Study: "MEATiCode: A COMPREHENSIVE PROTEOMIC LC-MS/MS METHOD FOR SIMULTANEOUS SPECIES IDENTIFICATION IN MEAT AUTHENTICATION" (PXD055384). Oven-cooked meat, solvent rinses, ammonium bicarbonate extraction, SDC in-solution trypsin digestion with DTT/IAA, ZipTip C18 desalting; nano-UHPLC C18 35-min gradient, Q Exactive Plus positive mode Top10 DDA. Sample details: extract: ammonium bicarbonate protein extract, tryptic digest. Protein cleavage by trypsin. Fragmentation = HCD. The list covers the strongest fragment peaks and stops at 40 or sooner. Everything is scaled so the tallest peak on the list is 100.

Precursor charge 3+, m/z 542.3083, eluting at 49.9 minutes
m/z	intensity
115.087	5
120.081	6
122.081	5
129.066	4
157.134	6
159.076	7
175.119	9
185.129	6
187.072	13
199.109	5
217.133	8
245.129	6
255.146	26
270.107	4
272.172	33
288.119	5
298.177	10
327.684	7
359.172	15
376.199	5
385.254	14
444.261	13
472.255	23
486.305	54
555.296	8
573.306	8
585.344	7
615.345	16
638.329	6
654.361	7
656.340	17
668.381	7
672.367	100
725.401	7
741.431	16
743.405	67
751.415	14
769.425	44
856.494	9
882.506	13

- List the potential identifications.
  TPVPFGGLLAGETLPR
Estimated confidence: 99%
Alternatives: none

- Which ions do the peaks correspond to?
  y1 175.119
y2 272.172
y3 385.254
y4 486.305
y5 615.345
y6 672.367
y7 743.405
y8 856.494
b2 199.109
b3 298.177
b7 656.340
b8 769.425
b9 882.506
y2-17 255.146
y6-18 654.361
y6-18^2+ 327.684
y7-18 725.401
b7-18 638.329
b8-18 751.415
a8 741.431
internal AG 129.066
internal LA-28 157.134
internal GE-28 159.076
internal LA 185.129
internal GE 187.072
internal PF-28 217.133
internal PF 245.129
internal GET-18 270.107
internal GET 288.119
internal PFGG 359.172
internal PFGGL 472.255
internal PVPFGG 555.296
immonium F 120.081